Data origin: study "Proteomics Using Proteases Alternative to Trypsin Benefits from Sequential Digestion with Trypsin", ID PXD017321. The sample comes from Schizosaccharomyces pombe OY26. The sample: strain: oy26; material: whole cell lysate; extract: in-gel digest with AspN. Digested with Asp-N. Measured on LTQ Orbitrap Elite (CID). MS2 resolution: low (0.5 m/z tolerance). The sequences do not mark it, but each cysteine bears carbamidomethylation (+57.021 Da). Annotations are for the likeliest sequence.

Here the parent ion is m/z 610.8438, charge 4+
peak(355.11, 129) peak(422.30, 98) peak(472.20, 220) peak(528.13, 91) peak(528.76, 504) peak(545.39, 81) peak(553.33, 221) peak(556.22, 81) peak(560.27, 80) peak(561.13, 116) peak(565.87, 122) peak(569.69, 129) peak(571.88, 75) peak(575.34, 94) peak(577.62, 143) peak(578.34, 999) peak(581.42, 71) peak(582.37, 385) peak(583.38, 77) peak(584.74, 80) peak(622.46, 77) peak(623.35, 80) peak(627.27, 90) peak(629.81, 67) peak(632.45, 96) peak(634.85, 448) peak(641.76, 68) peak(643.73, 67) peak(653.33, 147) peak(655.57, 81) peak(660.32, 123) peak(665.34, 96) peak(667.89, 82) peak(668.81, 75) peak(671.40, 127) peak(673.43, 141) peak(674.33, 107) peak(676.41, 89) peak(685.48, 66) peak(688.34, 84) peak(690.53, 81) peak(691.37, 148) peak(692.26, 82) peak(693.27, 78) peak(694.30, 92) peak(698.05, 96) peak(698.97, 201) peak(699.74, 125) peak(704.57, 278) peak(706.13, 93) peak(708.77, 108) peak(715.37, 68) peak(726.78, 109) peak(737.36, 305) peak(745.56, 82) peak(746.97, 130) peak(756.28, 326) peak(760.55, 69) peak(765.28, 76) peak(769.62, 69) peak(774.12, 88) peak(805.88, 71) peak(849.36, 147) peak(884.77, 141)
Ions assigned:
| m/z | ion |
|---|---|
| 528.76 | y10++ |
| 698.97 | y13++ +EIV |
| 884.77 | y17++ |
| 545.39 | b5 |
| 673.43 | b6 +K |
| 643.73 | b12++ |
| 578.34 | y11++ or b11-H2O++ |
| 634.85 | y12++ or b12-H2O++ |
| 756.28 | y14++ or b22+++ |
Interpretation: DSKVDKASVNEIVLVGGSTRIPR
Assignment confidence: 99%
Close rivals: nothing close
Calculated monoisotopic mass: 2439.3445 Da
Mass error: +0.6 ppm
Explained intensity: 32%
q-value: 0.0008
Taxon: Schizosaccharomyces pombe
Termini: one end was not made by the enzyme